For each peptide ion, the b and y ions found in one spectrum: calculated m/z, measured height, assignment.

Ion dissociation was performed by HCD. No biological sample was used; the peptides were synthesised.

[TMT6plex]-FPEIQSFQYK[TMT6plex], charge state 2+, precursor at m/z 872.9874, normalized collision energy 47
  376.2757(529) <y1+>
  377.2386(999) <b1+>
  474.2914(80) <b2+>
  539.3391(280) <y2+>
  603.3340(420) <b3+>
  667.3976(90) <y3+>
  716.4180(90) <b4+>
  814.4661(40) <y4+>
  844.4766(60) <b5+>
  901.4981(60) <y5+>
  931.5087(30) <b6+>
  1029.5566(10) <y6+>

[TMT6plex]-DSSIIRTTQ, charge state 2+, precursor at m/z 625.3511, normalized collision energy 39
  147.0764(500) <y1+>
  248.1241(190) <y2+>
  345.1971(519) <b1+>
  432.2292(110) <b2+>
  451.2689(280) <b6++>
  501.7927(80) <b7++>
  505.2729(100) <y4+>
  519.2612(599) <b3+>
  552.3165(170) <b8++>
  618.3569(110) <y5+>
  632.3453(999) <b4+>
  731.4410(90) <y6+>
  745.4293(400) <b5+>
  818.4730(90) <y7+>
  905.5051(679) <y8+>

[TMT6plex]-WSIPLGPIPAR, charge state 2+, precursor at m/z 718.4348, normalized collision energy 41
  175.1190(490) <y1+>
  246.1561(30) <y2+>
  343.2088(280) <y3+>
  416.2495(440) <b1+>
  503.2816(999) <b2+>
  553.3456(90) <y5+>
  610.3671(200) <y6+>
  616.3656(739) <b3+>
  713.4184(50) <b4+>
  723.4512(50) <y7+>
  820.5040(959) <y8+>
  826.5024(120) <b5+>
  883.5239(430) <b6+>
  933.5880(140) <y9+>
  980.5767(10) <b7+>
  1020.6201(420) <y10+>
  1093.6608(40) <b8+>